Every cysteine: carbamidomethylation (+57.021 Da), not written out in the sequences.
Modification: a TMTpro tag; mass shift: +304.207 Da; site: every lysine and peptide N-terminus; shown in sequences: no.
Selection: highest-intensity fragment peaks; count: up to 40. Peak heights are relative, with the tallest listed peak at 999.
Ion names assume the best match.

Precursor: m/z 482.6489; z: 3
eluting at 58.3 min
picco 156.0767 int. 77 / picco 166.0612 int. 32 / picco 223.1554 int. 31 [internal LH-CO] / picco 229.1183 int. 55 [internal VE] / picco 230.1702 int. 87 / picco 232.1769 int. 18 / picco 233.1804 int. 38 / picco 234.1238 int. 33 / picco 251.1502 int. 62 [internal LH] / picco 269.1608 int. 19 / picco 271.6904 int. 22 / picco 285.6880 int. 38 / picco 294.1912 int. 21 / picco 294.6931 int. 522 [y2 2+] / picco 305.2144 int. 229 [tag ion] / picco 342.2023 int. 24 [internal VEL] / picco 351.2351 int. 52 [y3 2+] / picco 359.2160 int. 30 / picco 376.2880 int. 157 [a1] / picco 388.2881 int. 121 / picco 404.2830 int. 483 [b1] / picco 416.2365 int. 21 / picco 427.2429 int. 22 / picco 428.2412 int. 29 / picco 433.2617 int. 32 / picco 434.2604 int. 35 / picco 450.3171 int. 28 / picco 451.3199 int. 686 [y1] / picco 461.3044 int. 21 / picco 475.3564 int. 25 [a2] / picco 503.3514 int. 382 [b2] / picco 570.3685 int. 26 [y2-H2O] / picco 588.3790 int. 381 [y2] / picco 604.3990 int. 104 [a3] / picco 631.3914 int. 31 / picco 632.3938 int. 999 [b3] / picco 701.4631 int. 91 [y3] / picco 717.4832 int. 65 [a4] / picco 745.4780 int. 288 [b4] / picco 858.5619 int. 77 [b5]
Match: VVELLHK [0.70]; VVEILHK [0.30]

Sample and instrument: The sample was taken from Rattus norvegicus. Recorded for this sample: material: whole brain. Digestion was done with trypsin. The mass spectrometer used was Orbitrap Fusion, with HCD as the fragmentation method.